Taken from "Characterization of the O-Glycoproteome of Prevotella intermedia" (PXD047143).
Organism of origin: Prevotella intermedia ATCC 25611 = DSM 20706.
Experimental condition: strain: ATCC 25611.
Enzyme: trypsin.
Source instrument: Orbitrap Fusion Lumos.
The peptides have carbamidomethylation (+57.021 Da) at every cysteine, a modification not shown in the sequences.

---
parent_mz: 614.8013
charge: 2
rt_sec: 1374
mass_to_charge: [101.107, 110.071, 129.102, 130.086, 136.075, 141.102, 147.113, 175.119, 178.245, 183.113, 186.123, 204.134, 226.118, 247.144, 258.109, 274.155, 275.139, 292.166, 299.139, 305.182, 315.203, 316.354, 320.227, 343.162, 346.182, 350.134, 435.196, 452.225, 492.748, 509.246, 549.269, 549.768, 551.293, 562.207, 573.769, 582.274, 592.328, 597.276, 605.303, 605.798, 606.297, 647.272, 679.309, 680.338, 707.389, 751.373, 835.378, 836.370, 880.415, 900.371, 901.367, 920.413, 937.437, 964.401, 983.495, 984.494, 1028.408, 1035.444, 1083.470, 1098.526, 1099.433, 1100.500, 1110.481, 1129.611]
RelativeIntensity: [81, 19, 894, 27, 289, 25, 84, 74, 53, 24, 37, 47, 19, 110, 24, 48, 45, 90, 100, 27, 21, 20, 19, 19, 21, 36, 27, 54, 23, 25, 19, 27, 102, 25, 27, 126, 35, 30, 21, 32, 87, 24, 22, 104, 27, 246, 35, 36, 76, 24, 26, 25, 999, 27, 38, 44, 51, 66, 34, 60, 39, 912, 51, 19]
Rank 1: KYGEAEVNYR (0.99)
Modified residues: none | Chemical formula: C54H81N15O18 | Calculated mass: 1227.5884 Da | Precursor mass error: -0.3 ppm | Bonds covered: 8 of 9 | Neutral mass: 1227.588 Da
Assigned peaks:
a1 101.107
imm(Y) 136.075
y1 175.119
internal GEA 258.109
b2-H2O 274.155
b5++ 275.139
b2 292.166
internal EVN 343.162
internal YGE 350.134
y3-NH3 435.196
y3 452.225
b5 549.269
y4 551.293
p-H2O++ 605.798
y5 680.338
y6 751.373
y7 880.415
y8-NH3 920.413
y8 937.437
y9-NH3 1083.470
y9 1100.500